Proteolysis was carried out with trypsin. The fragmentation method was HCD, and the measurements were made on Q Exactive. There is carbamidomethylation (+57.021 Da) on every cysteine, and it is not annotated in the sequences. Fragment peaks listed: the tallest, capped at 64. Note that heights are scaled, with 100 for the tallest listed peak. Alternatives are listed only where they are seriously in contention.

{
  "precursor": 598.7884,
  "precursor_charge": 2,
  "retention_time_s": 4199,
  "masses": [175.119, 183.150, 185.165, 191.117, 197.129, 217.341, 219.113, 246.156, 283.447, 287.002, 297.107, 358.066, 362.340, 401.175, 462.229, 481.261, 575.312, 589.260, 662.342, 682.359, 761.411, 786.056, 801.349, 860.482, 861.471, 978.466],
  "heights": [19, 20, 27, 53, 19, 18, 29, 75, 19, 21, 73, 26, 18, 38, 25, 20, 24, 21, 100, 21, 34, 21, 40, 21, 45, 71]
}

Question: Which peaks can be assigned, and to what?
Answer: 175.12 = y(1), 191.12 = a(2), 219.11 = b(2), 246.16 = y(2), 462.23 = y(4), 575.31 = y(5), 662.34 = y(6), 761.41 = y(7), 978.47 = y(9)

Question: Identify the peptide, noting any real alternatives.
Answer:
* FAGCVSITDAR, probability 0.99

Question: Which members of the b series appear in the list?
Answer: b2.

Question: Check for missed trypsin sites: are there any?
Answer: No.